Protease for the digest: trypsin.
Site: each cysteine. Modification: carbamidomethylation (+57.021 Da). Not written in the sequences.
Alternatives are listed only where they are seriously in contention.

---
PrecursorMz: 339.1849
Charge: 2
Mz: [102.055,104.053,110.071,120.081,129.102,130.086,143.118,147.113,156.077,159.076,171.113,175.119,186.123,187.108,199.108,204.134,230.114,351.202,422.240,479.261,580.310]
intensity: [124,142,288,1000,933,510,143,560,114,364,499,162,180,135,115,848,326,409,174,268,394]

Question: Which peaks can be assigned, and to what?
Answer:
120.08	immonium F
129.10	y1-H2O
130.09	y1-NH3
147.11	y1
159.08	int TG
171.11	a2
186.12	y2-H2O
187.11	y2-NH3
199.11	b2
204.13	y2
230.11	int TGA
351.20	y3
422.24	y4
479.26	y5
580.31	y6

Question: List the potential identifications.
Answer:
1) PTGAFGK (99%)

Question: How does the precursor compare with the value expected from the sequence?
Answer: Error in ppm: +1.2 (calculated m/z 339.1845).

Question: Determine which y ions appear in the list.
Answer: y1, y2, y3, y4, y5 and y6.